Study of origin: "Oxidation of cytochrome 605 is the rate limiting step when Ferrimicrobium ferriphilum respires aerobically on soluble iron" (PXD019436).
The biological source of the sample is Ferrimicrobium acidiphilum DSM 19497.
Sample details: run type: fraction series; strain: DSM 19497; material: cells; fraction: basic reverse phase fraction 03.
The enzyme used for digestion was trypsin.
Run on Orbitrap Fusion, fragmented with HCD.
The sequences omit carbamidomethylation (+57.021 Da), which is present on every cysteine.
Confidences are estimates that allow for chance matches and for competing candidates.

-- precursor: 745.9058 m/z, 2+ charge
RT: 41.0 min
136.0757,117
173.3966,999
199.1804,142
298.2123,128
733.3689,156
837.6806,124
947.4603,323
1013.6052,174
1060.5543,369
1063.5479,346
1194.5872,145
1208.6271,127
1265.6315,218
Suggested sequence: AVLFLDVVRPM(ox)SGA, highly likely, 85%; or something unlisted, less likely, 15%
Elemental formula: C67H111N17O19S
Theoretical neutral mass: 1489.7963 Da
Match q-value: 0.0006
Protein: Aspartyl/asparaginyl beta-hydroxylase (FEAC_21390, A0A0D8FS92)
Residues: 220-233
Precursor neutral mass: 1489.797 Da
Order not fixed by the main ion series: A1-F4, D6-V7, V8-R9, P10-A14
Interpreted peaks: 733.3689 = y7, 947.4603 = y9, 1060.5543 = y10, 1013.6052 = b9